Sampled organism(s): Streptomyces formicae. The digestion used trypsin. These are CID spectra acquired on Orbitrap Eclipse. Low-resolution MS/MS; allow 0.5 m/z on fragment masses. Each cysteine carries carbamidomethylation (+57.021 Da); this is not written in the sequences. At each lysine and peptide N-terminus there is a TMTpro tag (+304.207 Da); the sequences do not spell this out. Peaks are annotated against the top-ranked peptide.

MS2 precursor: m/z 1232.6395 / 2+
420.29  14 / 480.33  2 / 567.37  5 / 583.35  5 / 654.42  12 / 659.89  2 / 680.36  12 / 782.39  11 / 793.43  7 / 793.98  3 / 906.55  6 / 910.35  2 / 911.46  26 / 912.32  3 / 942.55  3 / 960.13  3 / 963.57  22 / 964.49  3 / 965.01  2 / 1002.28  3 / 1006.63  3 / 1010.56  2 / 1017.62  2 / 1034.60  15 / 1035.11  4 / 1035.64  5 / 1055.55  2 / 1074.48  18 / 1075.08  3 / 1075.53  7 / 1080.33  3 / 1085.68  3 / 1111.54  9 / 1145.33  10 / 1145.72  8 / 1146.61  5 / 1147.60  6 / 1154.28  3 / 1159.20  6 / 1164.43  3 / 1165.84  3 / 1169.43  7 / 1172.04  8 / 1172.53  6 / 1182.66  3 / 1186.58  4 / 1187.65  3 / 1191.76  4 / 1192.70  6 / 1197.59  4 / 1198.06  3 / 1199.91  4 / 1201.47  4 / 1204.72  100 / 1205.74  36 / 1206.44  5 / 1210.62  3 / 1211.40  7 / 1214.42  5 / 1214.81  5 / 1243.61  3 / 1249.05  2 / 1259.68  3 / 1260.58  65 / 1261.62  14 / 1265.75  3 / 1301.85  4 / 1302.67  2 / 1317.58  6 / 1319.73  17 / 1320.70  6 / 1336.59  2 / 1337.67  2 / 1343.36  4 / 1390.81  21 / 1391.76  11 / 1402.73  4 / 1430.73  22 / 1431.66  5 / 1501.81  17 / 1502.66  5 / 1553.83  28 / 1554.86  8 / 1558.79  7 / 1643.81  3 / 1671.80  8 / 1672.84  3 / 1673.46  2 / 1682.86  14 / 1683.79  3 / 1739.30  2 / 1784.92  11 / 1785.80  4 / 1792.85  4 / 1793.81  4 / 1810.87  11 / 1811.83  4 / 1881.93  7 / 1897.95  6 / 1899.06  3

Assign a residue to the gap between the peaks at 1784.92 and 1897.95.
Gap of 113.03 observed, consistent with residue mass 113.08 for leucine or isoleucine (L/I).

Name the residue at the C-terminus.
Arginine, i.e. R.

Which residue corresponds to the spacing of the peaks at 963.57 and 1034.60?
The two peaks differ by 71.03; this matches alanine (A), residue mass 71.04.

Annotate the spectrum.
480.33 y4; 567.37 y5; 680.36 y6; 793.43 y7; 906.55 y8; 963.57 y9; 1034.60 y10; 1147.60 y11; 1204.72 y12; 1319.73 y13; 1390.81 y14; 1553.83 y15; 1682.86 y16; 1810.87 y17; 1881.93 y18; 420.29 b1; 583.35 b2; 654.42 b3; 782.39 b4; 911.46 b5; 1074.48 b6; 1260.58 b8; 1317.58 b9; 1430.73 b10; 1501.81 b11; 1558.79 b12; 1671.80 b13; 1784.92 b14; 1897.95 b15; 1017.62 y10-NH3; 1792.85 y17-H2O; 1243.61 b8-NH3; 1402.73 a10; 1643.81 a13; 912.32 b5+i; 964.49 y9+i; 1205.74 y12+i; 1261.62 b8+i; 1320.70 y13+i; 1391.76 y14+i; 1431.66 b10+i; 1502.66 b11+i; 1554.86 y15+i; 1672.84 b13+i; 1683.79 y16+i; 1785.80 b14+i; 1811.83 y17+i; 1899.06 b15+i

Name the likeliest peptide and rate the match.
DYAQEYADGLAGLILSGTFR
Conf.: almost certain, 99%

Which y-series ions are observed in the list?
y4, y5, y6, y7, y8, y9, y10, y11, y12, y13, y14, y15, y16, y17 and y18.